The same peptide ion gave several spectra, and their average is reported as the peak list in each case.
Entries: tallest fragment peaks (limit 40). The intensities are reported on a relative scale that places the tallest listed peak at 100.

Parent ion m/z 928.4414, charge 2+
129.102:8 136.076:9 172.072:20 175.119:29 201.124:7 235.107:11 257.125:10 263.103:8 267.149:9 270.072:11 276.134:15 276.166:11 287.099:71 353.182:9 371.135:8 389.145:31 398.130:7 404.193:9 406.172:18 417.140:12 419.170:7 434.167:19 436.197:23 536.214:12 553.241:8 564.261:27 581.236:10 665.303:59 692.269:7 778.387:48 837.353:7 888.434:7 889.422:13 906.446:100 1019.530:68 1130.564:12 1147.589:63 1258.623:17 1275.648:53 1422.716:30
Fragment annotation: 175.119 y1+; 276.166 y2+; 436.197 y3+; 564.261 y4+; 665.303 y5+; 778.387 y6+; 906.446 y7+; 1019.530 y8+; 1147.589 y9+; 1275.648 y10+; 1422.716 y11+; 172.072 b2+; 287.099 b3+; 434.167 b4+; 581.236 b5+; 837.353 b7+; 419.170 y3-NH3+; 888.434 y7-H2O+; 889.422 y7-NH3+; 1130.564 y9-NH3+; 1258.623 y10-NH3+; 270.072 b3-NH3+; 417.140 b4-NH3+; 692.269 b6-NH3+; 406.172 a4+; 553.241 a5+; 235.107 int(DF-CO); 257.125 int(QQ); 263.103 int(DF); 276.134 int(FQ); 404.193 int(FQQ)
Putative IDs:
1. GNDFFQQIQLTQC[Carbamidomethyl]TR - near certain
Chemical formula: C79H122N24O26S; Calculated monoisotopic mass: 1854.8683 Da; Share of listed intensity explained: 89%; Cleavages seen: 13 of 14; Source protein: Fumarate hydratase class I, aerobic (fumA, P0AC33); Residues: 531-545; Protein's organism: Escherichia coli

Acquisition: Origin (species): Escherichia coli. Which fragmentation method? HCD.